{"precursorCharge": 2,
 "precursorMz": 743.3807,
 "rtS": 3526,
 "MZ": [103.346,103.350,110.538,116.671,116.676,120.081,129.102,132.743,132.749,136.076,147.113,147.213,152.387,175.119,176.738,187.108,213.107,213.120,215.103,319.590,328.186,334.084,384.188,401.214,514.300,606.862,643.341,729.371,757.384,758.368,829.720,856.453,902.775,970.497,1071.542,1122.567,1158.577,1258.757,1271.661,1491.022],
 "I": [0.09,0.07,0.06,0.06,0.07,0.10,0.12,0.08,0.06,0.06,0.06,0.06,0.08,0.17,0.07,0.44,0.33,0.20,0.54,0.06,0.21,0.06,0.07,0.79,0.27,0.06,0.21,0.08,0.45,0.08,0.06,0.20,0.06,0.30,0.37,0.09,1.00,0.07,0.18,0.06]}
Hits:
1) DVISTNVNEIPER, 99%
Formula: C62H104N18O24 | Calculated monoisotopic mass: 1484.7471 Da | Error: -0.2 ppm | Explained intensity: 71% | Backbone bonds with an ion: 10 of 12 | Source protein: Hemicentin-1 (HMCN1, A0A2B4SKM3) | Location: 614-626 | Measured neutral mass: 1484.747 Da | Specificity: one end was not made by the enzyme | Order not fixed by the main ion series: D1-V2, P11-E12
Ions assigned: 175.119 is y1+; 401.214 is y3+; 514.300 is y4+; 643.341 is y5+; 757.384 is y6+; 856.453 is y7+; 970.497 is y8+; 1071.542 is y9+; 1158.577 is y10+; 1271.661 is y11+; 215.103 is b2+; 328.186 is b3+; 729.371 is b7+; 384.188 is y3-NH3+; 187.108 is a2+

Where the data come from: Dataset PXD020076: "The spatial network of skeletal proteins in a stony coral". Source organism: Stylophora pistillata. Sample details: material: skeleton (cleaned skeletal powder); treatment: BS3 cross-linking; extract: EDTA-soluble skeletal organic matrix. The proteins underwent trypsin digestion. Instrument used: Q Exactive HF.